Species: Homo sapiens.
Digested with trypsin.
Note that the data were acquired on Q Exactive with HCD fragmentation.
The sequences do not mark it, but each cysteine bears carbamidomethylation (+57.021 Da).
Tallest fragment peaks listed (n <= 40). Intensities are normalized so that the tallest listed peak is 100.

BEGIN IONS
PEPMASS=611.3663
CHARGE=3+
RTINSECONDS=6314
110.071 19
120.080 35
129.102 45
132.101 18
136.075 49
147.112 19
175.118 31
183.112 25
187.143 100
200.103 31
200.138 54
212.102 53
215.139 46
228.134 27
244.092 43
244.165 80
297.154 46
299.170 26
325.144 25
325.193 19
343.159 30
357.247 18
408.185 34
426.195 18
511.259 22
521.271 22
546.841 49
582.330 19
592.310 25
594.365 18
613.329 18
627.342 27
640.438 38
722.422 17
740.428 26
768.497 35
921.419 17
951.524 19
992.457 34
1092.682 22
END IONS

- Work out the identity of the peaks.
  147.112 y1 +K
244.165 y2 +P
357.247 y3 +L
640.438 y6 +AVL
768.497 y7 +Q
1092.682 y10 +PNI
546.841 y10 2+
215.139 b2 +TI
627.342 b7
740.428 b8 +L
951.524 b10 +PN
129.102 y1-H2O
722.422 b8-H2O
187.143 a2
299.170 internal-QAV

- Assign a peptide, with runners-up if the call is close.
  TIAQGGVLPNIQAVLLPK
Est. probability: 0.99
Alternatives: none in contention

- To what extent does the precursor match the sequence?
  The calculated m/z equals 611.3716; accordingly, the error equals -8.7 ppm.

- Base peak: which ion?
  mz=187.143; ion=a2; description=the first 2 residues (TI), charge 1+, minus CO

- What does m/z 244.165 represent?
  m/z 244.165 is labelled y2, which refers to the last 2 residues (PK), charge 1+.

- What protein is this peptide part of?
  Histone H2A type 1-A (H2AC1, Q96QV6), residues 102 to 119 (not unique: other genes encoding it, 12).